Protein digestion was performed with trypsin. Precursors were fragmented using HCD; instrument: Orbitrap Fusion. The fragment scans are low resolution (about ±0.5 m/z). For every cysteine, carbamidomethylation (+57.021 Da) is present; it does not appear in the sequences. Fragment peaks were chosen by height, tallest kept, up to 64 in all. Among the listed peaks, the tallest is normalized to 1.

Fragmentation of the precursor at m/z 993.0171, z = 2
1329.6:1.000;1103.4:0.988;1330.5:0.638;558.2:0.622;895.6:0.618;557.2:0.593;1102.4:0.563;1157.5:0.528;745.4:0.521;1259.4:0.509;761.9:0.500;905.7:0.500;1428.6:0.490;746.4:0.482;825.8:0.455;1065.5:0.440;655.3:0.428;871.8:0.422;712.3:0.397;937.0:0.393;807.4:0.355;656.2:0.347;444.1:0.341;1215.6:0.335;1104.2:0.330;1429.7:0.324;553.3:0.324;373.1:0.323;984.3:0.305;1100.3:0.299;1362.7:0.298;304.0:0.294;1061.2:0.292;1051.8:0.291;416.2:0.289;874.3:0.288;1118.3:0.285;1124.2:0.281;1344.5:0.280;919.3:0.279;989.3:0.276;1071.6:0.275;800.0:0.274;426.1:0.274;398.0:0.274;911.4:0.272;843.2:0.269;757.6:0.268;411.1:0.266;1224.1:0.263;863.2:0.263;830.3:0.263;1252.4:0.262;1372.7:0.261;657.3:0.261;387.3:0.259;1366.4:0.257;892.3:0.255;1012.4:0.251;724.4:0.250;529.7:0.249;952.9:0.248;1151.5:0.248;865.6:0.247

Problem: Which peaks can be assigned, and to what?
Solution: 387.3 y3+ +VLR; 745.4 y7+; 874.3 y8+ +E; 989.3 y9+ +D; 1102.4 y10+ +L; 1215.6 y11+ +L; 1329.6 y12+ +N; 1428.6 y13+ +V; 871.8 y16++ +EAL; 373.1 b4+; 444.1 b5+ +A; 557.2 b6+ +L; 426.1 b5-H2O+; 416.2 a5+; 984.3 p-H2O++; 1330.5 y12+ isotope; 1429.7 y13+ isotope

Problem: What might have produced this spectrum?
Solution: SGVEALVNLLDEGADDVLR (99%)

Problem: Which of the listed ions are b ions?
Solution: b4, b5 and b6.

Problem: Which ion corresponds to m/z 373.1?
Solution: m/z 373.1 represents b4+, namely the first 4 residues (SGVE), charge 1+.